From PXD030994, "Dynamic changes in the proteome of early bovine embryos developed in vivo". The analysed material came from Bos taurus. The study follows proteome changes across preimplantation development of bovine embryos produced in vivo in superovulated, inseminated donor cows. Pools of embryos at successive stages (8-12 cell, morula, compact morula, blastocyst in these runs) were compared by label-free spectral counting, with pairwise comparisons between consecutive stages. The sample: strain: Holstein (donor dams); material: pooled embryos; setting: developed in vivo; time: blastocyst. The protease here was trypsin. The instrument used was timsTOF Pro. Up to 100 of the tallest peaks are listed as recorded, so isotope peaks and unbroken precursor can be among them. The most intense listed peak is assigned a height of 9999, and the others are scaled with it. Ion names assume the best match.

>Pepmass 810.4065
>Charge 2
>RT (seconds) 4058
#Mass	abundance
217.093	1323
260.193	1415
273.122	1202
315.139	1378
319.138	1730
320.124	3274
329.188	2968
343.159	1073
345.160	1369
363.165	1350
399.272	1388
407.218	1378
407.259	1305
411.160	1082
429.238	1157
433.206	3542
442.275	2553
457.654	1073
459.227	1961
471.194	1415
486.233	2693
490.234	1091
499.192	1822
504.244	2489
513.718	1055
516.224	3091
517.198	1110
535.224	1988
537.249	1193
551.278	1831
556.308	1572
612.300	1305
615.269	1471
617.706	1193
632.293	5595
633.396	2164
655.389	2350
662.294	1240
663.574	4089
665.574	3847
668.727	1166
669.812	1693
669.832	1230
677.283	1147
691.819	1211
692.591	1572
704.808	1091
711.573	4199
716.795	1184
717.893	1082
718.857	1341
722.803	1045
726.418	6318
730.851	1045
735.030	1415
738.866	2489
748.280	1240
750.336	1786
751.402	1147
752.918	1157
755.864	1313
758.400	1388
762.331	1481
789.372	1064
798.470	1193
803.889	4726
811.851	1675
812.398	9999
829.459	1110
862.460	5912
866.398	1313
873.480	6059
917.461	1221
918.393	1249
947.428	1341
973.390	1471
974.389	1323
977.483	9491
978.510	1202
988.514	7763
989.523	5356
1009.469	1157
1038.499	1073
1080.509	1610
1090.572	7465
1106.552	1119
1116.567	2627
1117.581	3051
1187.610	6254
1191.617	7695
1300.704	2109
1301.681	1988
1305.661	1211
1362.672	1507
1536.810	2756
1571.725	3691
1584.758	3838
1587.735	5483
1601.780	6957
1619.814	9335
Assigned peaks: y3 (329.188); y4 (442.275); y5 (556.308); y6 (655.389); y7 (726.418); y8 (873.480); y9 (988.514); y10 (1116.567); y11 (1187.610); y12 (1300.704); b3 (320.124); b4 (433.206); b5 (504.244); b6 (632.293); b5-H2O (486.233); b6-NH3 (615.269); b9-H2O (947.428); p (1619.814); y9 13C (989.523)
Potential peptides:
#1 M[Oxidation]TALAQDFAVNLGPR: 0.99
Modifications: oxidation on M1
Chemical formula: C70H114N20O22S
Calculated mass: 1618.8137 Da
Intensity explained: 30%
Backbone bonds with an ion: 10 of 14
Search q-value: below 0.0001
Species: Bos taurus